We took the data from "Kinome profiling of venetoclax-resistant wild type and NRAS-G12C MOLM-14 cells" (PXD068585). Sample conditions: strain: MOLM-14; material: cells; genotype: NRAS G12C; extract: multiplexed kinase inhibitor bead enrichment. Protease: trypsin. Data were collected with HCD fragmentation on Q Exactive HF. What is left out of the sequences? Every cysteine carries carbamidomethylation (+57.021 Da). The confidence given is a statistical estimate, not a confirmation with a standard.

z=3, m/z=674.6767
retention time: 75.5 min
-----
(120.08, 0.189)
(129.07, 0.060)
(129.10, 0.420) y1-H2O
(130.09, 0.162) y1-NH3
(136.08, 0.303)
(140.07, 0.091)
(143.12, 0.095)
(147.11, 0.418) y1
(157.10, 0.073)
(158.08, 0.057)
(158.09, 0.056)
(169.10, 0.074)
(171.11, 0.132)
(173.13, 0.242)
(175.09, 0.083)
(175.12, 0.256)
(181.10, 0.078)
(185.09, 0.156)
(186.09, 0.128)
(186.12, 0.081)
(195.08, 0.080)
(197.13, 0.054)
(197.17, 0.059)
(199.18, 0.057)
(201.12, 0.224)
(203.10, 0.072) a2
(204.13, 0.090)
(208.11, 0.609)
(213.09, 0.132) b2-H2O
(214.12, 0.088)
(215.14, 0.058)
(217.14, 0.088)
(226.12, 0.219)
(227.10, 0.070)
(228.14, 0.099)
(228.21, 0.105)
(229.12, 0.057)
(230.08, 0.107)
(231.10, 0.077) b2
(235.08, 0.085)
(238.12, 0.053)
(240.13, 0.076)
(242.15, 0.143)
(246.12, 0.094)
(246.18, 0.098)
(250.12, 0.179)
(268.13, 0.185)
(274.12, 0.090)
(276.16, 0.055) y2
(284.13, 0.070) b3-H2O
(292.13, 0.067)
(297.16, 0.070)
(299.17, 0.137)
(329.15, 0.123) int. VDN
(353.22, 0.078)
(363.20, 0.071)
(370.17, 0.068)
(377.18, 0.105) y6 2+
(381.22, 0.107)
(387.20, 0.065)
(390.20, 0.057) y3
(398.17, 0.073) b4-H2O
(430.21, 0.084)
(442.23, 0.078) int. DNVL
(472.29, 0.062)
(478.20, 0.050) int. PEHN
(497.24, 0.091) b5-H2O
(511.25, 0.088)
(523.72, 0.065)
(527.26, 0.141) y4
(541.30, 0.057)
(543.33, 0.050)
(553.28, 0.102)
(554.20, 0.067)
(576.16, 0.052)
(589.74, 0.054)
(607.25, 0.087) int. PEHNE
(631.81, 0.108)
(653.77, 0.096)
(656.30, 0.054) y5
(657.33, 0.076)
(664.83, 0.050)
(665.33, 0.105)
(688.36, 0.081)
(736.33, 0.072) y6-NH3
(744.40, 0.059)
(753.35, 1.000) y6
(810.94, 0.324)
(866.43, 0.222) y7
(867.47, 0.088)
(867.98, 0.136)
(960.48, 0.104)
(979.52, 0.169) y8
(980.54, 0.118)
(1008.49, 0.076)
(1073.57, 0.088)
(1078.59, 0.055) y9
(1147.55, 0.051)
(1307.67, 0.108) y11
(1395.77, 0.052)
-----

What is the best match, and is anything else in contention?
ETANVTVDNVLIPEHNEK
Assignment confidence: 0.99
Close rivals: n/a